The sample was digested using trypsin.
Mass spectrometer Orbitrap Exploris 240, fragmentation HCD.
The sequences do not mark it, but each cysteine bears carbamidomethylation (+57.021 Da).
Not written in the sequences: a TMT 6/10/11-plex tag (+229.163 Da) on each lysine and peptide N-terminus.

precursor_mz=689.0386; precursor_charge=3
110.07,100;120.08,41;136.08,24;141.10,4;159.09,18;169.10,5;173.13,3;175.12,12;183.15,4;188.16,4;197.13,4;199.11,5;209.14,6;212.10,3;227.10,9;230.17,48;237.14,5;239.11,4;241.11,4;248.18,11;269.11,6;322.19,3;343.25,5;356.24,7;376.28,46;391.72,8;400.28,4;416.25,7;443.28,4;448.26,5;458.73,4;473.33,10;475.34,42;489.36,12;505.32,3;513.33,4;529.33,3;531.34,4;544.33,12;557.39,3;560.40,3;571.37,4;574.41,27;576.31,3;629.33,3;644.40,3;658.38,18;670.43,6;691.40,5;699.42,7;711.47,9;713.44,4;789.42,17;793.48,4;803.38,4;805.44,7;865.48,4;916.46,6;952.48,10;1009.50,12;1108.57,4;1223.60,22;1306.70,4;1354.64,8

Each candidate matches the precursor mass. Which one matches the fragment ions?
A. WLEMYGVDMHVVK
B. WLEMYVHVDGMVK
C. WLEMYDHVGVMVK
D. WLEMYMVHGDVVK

Which one? A, WLEMYGVDMHVVK. Series b and y, matched ions: 14 for A, 7 for B, 7 for C and 8 for D.

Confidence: 99%
Fragment assignments:
m/z 110.07: immonium H
m/z 136.08: immonium Y
m/z 159.09: immonium W
m/z 209.14: internal HV-CO
m/z 230.17: tag ion
m/z 237.14: internal HV
m/z 241.11: internal MH-CO
m/z 269.11: internal MH
m/z 356.24: y4^2
m/z 376.28: y1
m/z 416.25: b1
m/z 475.34: y2
m/z 529.33: b2
m/z 557.39: y3-NH3
m/z 574.41: y3
m/z 658.38: b3
m/z 711.47: y4
m/z 789.42: b4
m/z 952.48: b5
m/z 1009.50: b6
m/z 1108.57: b7
m/z 1223.60: b8
m/z 1354.64: b9
Likely interfering peptide: AAATFNPELITHILDGSPENTRR, 4+, precursor 688.87. Ions: y1 175.12, b3 443.28, b4 544.33, b5 691.40, b6 805.44, y8 916.46